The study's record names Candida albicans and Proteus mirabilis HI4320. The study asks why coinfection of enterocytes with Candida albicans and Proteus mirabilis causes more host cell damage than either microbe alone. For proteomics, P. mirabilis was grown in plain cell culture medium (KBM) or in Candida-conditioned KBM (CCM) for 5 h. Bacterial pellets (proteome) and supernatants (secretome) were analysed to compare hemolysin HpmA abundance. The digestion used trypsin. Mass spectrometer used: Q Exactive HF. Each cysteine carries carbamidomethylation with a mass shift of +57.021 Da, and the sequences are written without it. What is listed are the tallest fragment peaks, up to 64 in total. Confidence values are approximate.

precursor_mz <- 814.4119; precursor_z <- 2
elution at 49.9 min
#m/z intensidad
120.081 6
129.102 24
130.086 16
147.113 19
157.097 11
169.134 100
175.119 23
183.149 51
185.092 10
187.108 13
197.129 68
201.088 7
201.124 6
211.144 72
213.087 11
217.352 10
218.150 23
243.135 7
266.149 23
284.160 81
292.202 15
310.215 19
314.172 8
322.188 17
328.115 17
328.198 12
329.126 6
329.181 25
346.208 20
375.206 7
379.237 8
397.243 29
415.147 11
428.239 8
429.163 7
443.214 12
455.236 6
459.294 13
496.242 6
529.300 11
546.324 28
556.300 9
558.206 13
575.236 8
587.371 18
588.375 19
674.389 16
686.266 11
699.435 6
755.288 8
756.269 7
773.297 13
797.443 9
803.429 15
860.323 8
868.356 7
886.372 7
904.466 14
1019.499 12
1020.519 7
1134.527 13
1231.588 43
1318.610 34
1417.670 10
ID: IPVSPDDTEQSLQAK
Estimated confidence: 0.99
Modified residues: none
Formula: C69H114N18O27
Mass error: -0.5 ppm
Bonds covered: 13 of 14
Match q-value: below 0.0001
Fragment ions: 169.134 [internal PV-CO] | 284.160 [internal PVS] | 211.144 [b2] | 197.129 [internal PV] | 183.149 [a2] | 1231.588 [y11] | 1318.610 [y12] | 397.243 [b4] | 546.324 [y5] | 329.181 [y3-NH3] | 129.102 [y1-H2O] | 266.149 [internal PVS-H2O] | 218.150 [y2] | 346.208 [y3] | 310.215 [b3] | 147.113 [y1] | 328.115 [internal PDD] | 674.389 [y6] | 130.086 [y1-NH3] | 803.429 [y7] | 292.202 [b3-H2O] | 904.466 [y8] | 187.108 [internal VS] | 1134.527 [y10] | 558.206 [internal PDDTE] | 459.294 [y4] | 1019.499 [y9] | 328.198 [y3-H2O] | 686.266 [internal PDDTEQ] | 157.097 [internal SP-CO] | 213.087 [internal PD] | 415.147 [internal SPDD] | 529.300 [y5-NH3] | 185.092 [internal SP] | 1417.670 [y13] | 379.237 [b4-H2O] | 429.163 [internal PDDT] | 496.242 [internal PVSPD] | 201.124 [y2-NH3]